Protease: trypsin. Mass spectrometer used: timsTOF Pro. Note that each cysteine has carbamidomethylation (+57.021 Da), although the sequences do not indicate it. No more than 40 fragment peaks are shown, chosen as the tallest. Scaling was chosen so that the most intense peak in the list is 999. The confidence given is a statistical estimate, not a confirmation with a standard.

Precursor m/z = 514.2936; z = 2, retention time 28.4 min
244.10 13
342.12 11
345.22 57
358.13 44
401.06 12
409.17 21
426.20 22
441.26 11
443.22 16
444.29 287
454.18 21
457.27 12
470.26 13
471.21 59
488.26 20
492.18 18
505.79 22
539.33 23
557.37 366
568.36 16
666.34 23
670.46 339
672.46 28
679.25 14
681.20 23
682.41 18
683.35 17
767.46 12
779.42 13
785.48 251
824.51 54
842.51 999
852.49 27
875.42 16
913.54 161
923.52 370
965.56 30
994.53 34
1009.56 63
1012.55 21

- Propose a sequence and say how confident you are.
  NAGDLIVLGR [high]

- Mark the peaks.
  y3: 345.22
b4: 358.13
a5: 443.22
y4: 444.29
y9^2: 457.27
b5: 471.21
precursor-NH3^2: 505.79
y5: 557.37
b7-NH3: 666.34
y6: 670.46
y7-H2O: 767.46
b8-NH3: 779.42
y7: 785.48
y8-H2O: 824.51
y8: 842.51
y9: 913.54